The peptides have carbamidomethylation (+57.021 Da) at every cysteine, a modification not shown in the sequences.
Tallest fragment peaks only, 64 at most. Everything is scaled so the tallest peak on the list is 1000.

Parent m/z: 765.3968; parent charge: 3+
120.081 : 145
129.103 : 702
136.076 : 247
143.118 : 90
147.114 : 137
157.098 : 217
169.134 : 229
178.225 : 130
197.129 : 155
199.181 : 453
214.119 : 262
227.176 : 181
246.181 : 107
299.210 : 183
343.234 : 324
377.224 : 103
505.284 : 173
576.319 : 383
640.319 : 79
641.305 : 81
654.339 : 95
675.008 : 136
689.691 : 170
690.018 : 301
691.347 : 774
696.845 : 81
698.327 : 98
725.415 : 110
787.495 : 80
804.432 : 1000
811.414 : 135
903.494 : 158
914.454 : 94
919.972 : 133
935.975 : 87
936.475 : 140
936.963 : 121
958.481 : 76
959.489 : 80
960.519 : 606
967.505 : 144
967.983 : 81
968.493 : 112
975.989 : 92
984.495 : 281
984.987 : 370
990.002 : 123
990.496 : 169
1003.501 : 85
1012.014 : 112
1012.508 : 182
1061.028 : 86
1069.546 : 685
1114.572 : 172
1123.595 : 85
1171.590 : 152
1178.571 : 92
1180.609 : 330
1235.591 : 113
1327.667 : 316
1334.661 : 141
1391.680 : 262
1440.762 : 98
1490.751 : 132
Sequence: GVGLEFNHLFGYGVLDAGAMVK
Match confidence: confident
PTMs: none | Elemental formula: C106H160N26O29S | Monoisotopic mass: 2293.1565 Da | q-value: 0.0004 | Observed mass: 2293.169 Da | Cleavage: one end was not made by the enzyme | Order not fixed by the main ion series: G1-V2, F6-H8, G18-A19
Identified fragments: imm(F) 120.081 | a2+ 129.103 | imm(Y) 136.076 | y1+ 147.114 | b2+ 157.098 | b3+ 214.119 | y2+ 246.181 | y3+ 377.224 | y5+ 505.284 | y6+ 576.319 | y7+ 691.347 | y8+ 804.432 | y9+ 903.494 | y17++ 919.972 | b19++ 959.489 | y10+ 960.519 | b9+ 967.505 | y18-NH3++ 975.989 | y18++ 984.495 | y20-NH3++ 1061.028 | y20++ 1069.546 | b10+ 1114.572 | y11+ 1123.595 | b11+ 1171.590 | y12+ 1180.609 | y13+ 1327.667 | b12+ 1334.661 | b13+ 1391.680 | y14+ 1440.762 | b14+ 1490.751

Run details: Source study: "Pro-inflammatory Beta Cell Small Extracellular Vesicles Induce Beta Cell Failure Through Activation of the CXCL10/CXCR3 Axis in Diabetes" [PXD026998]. Taxon: Mus musculus. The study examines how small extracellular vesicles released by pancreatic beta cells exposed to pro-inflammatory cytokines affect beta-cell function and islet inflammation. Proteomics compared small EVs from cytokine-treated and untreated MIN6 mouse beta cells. The proteins underwent trypsin digestion. The instrument in this experiment was Orbitrap Fusion Lumos; ions were fragmented by HCD.